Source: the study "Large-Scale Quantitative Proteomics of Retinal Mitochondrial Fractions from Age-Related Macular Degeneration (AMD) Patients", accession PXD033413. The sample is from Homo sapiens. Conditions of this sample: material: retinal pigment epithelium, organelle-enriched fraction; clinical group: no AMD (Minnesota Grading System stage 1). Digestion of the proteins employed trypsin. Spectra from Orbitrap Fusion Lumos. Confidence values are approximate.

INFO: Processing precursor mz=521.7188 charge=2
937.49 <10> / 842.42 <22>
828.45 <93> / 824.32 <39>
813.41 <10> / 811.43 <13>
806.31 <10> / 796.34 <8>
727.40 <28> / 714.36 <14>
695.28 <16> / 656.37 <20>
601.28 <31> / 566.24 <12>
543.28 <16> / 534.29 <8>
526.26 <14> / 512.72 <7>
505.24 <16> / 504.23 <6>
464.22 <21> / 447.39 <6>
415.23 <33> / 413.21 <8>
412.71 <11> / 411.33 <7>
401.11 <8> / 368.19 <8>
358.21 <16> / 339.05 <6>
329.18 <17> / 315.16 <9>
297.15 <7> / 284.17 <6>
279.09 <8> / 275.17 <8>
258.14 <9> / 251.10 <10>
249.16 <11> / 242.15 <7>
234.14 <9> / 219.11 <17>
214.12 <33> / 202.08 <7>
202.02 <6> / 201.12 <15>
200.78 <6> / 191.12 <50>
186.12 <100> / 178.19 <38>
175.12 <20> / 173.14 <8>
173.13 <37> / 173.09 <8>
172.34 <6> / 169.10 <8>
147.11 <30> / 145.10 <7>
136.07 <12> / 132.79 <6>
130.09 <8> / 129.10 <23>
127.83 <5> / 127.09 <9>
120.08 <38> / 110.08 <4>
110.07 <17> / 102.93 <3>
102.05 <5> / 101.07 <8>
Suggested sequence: AFEEC[Carbamidomethyl]MQK
Confidence: 99%
Alternative assignments: none in contention
Modified residues: carbamidomethylation on C5
Elemental formula: C43H67N11O15S2
Theoretical neutral mass: 1041.4260 Da
Error: -2.8 ppm
Bonds covered: 5 of 7
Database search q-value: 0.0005
Species: Homo sapiens
Precursor neutral mass: 1041.423 Da
Order not fixed by the main ion series: A1-F2, C5-M6
Marked peaks: 101.07 imm(Q); 102.05 imm(E); 120.08 imm(F); 129.10 y(1)-H2O; 130.09 y(1)-NH3; 147.11 y(1); 191.12 a(2); 219.11 b(2); 258.14 y(2)-NH3; 275.17 y(2); 566.24 y(4); 695.28 y(5); 806.31 y(6)-H2O; 824.32 y(6)